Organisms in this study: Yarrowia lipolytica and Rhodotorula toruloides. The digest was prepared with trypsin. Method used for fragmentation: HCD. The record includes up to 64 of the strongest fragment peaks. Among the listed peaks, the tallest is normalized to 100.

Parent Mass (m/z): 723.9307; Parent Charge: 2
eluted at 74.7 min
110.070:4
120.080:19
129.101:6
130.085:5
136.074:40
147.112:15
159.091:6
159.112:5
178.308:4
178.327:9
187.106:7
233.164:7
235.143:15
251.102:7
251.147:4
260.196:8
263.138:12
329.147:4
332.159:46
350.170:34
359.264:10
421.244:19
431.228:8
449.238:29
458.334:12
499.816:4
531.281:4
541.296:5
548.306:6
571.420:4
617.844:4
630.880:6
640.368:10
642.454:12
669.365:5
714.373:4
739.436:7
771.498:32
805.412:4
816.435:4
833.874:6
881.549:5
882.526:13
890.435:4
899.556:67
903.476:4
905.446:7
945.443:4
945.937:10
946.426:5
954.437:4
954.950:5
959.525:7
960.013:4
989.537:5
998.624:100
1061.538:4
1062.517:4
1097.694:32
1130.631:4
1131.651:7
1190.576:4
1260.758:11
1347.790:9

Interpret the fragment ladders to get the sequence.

A precursor at m/z 723.9307 with charge 2+ means a neutral mass of 1445.847 Da.

Series: y; read from: C-terminus; start: water plus a proton (19.018):
y1 147.112: +128.094 = K
y2 260.196: +113.084 = L/I
y3 359.264: +99.068 = V
y4 458.334: +99.070 = V
y5 571.420: +113.086 = L/I
y6 642.454: +71.034 = A
y7 771.498: +129.044 = E
y8 899.556: +128.058 = Q
y9 998.624: +99.068 = V
y10 1097.694: +99.070 = V
y11 1260.758: +163.064 = Y
y12 1347.790: +87.032 = S
Taking the last y ion from MH+ leaves 99.06 = V

b series (read from the N-terminus; start 1.007, a proton):
b(n) 187.106: +186.099 = perhaps W, or S + V (order unknown)
b(n) 350.170: +163.064 = Y
b(n) 449.238: +99.068 = V
b(n) 548.306: +99.068 = V
b(n) 805.412: +257.106 = perhaps A + W, or E + Q (order unknown)
b(n) 989.537: +184.125 = perhaps A + L/I (order unknown)

Peptide matched to the spectrum: VSYVVQEAIVVIK, computed mass 1445.849 Da. The steps do not tell L from I, so the letters chosen there are not shown by the ladders.

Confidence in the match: almost certain
Fragment annotation:
y1-H2O 129.101
y1-NH3 130.085
imm. Y 136.074
y1 147.112
a2 159.112
b2 187.106
internal YV-CO 235.143
internal SY 251.102
y2 260.196
internal YV 263.138
internal QEA 329.147
b3-H2O 332.159
b3 350.170
y3 359.264
a4 421.244
b4-H2O 431.228
b4 449.238
y4 458.334
y9²⁺ 499.816
b5 548.306
y5 571.420
y11²⁺ 630.880
y6 642.454
y7 771.498
b7 805.412
y8-H2O 881.549
y8-NH3 882.526
y8 899.556
b9 989.537
y9 998.624
y10 1097.694
y11 1260.758
y12 1347.790